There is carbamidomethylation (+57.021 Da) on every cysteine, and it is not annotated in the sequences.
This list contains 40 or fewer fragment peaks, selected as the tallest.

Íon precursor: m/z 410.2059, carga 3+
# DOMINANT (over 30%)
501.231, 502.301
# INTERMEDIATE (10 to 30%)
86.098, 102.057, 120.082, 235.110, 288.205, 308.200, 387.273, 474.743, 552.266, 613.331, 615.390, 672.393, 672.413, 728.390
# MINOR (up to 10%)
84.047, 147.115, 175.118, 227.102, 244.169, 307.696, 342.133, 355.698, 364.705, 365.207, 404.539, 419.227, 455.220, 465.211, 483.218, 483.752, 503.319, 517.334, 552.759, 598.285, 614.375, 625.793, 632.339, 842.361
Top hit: LNGTDPEDVIR
Confidence: 99%
Chemical formula: C51H85N15O20
Theoretical neutral mass: 1227.6095 Da
Error: -11.1 ppm
Measured neutral mass: 1227.596 Da
Order taken from the database: L1-D5
Peak assignments: 175.118 -> y1; 288.205 -> y2; 387.273 -> y3; 502.301 -> y4; 728.390 -> y6; 364.705 -> y6++; 501.231 -> b5; 598.285 -> b6; 842.361 -> b8; 613.331 -> y5-H2O; 355.698 -> y6-H2O++; 483.218 -> b5-H2O; 404.539 -> precursor-NH3+++; 227.102 -> PE internal; 342.133 -> DPE internal; 86.098 -> imm. L/I; 102.057 -> imm. E

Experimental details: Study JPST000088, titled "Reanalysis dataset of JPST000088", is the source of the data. The analysed material came from Homo sapiens. For digestion, trypsin was used. What were the spectra measured on? TripleTOF 5600.